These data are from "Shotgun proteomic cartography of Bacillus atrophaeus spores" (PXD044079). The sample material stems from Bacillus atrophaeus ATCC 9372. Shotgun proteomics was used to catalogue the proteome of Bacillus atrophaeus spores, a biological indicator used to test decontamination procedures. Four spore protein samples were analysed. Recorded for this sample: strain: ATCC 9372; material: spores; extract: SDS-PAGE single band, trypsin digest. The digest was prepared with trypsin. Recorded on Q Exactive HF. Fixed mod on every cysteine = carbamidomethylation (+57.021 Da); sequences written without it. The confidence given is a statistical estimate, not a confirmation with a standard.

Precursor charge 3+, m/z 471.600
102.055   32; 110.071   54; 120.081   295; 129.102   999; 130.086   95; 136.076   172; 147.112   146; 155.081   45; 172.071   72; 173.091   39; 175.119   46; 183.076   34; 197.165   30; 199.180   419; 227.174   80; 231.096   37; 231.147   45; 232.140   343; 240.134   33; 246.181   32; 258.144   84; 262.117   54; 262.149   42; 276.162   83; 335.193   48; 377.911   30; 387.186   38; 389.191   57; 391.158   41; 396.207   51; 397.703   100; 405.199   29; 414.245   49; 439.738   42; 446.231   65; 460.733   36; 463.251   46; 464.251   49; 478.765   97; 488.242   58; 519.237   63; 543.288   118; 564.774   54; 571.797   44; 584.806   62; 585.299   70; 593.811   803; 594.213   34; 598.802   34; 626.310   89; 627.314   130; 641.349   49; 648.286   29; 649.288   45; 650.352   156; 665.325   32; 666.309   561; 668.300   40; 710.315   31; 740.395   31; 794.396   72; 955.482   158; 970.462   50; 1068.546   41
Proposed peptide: LITEEKVRPDGR (near certain)
Mods: none; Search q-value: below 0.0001; Source protein: Polyribonucleotide nucleotidyltransferase (pnp, A0ABM5LWP3); Measured neutral mass: 1411.778 Da
Assigned peaks: 102.055: immonium E | 175.119: y1 | 199.180: a2 | 227.174: b2 | 232.140: y2 | 387.186: internal EEK | 396.207: y10^3 | 414.245: y7^2 | 478.765: y8^2 | 543.288: y9^2 | 584.806: y10-H2O^2 | 585.299: y10-NH3^2 | 593.811: y10^2 | 641.349: y11-H2O^2 | 650.352: y11^2 | 1068.546: y9-NH3